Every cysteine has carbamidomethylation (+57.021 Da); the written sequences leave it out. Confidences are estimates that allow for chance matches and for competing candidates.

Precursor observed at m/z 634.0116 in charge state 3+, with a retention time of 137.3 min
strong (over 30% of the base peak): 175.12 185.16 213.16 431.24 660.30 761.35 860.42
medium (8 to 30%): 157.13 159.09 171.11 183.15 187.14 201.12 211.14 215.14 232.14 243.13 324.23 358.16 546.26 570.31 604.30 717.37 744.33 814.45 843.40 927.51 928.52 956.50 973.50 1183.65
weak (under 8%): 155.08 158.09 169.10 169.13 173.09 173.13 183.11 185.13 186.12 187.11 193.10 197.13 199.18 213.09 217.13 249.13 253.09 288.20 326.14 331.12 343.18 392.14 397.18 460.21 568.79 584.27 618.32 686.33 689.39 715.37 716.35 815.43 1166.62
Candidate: LVIEDFPLLVTNDAQGR
P(correct): 99%
Close rivals: none found
Mods: none; Molecular formula: C85H138N22O27; Theoretical neutral mass: 1899.0102 Da; Explained intensity: 73%; Bond coverage: 11 of 16; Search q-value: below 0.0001; From protein: Hydro-lyases, Fe-S type, tartrate/fumarate subfamily, beta region (fumB, Q1LBZ6); Residues: 155-171; Taxon: Cupriavidus metallidurans; Order not fixed by the main ion series: L1-V2, I3-D5, P7-L8, A14-Q15
Fragment matches:
- y1, 175.12
- y2, 232.14
- y4, 431.24
- y5, 546.26
- y6, 660.30
- y7, 761.35
- y8, 860.42
- y9, 973.50
- y11, 1183.65
- b2, 213.16
- b5, 570.31
- b6, 717.37
- b8, 927.51
- y1-NH3, 158.09
- y3-NH3, 343.18
- y7-NH3, 744.33
- y8-NH3, 843.40
- y11-NH3, 1166.62
- a2, 185.16
- a6, 689.39
- internal-VT-CO, 173.13
- internal-VT-H2O, 183.11
- internal-PL-CO, 183.15
- internal-VT, 201.12
- internal-PL, 211.14
- internal-IE-CO, 215.14
- internal-IE, 243.13
- internal-PLL, 324.23
- internal-TND, 331.12
- internal-IED, 358.16
- internal-EDF, 392.14

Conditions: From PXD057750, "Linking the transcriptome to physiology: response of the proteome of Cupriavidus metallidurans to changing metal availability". The analysed material came from Cupriavidus metallidurans CH34. The sample: medium: Tris-buffered mineral salt medium with sodium gluconate. Proteins were cut into peptides with trypsin. For these measurements the instrument was Orbitrap Exploris 480 and fragmentation was done by HCD.